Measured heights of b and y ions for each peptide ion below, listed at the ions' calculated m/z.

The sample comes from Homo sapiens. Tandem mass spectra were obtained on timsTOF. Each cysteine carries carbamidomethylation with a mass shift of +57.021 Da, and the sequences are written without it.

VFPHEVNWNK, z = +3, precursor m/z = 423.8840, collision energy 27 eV
peak 463.728 / 987 y7 2+
peak 561.278 / 999 y4
peak 610.298 / 799 b5
peak 660.346 / 764 y5
peak 709.367 / 717 b6
peak 789.389 / 494 y6
peak 926.448 / 611 y7
peak 1023.501 / 893 y8

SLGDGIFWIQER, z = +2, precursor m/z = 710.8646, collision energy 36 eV
peak 432.220 / 999 y3
peak 543.277 / 486 b6
peak 545.304 / 612 y4
peak 690.346 / 324 b7
peak 731.383 / 450 y5
peak 878.452 / 972 y6
peak 989.509 / 99 b9
peak 1048.557 / 432 y8
peak 1220.606 / 486 y10

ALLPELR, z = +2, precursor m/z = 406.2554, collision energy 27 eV
peak 288.203 / 163 y2
peak 298.213 / 155 b3
peak 417.246 / 108 y3
peak 514.298 / 999 y4
peak 627.382 / 602 y5
peak 740.466 / 45 y6

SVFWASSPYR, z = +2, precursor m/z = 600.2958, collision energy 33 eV
peak 334.176 / 393 b3
peak 520.255 / 365 b4
peak 522.267 / 971 y4
peak 591.293 / 342 b5
peak 609.299 / 808 y5
peak 680.336 / 999 y6
peak 866.416 / 825 y7
peak 1013.484 / 415 y8

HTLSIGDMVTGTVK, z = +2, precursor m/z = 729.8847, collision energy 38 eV
peak 239.114 / 942 b2
peak 246.181 / 428 y2
peak 352.198 / 247 b3
peak 439.230 / 466 b4
peak 505.298 / 276 y5
peak 609.336 / 466 b6
peak 724.362 / 409 b7
peak 735.407 / 171 y7
peak 850.434 / 228 y8
peak 855.403 / 457 b8
peak 907.455 / 999 y9
peak 954.471 / 904 b9
peak 1020.539 / 695 y10
peak 1107.571 / 266 y11
peak 1213.588 / 95 b12
peak 1220.656 / 342 y12
peak 1321.703 / 266 y13

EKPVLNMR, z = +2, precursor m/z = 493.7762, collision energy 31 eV
peak 355.198 / 151 b3
peak 420.202 / 229 y3
peak 533.286 / 378 y4
peak 632.355 / 263 y5
peak 729.408 / 999 y6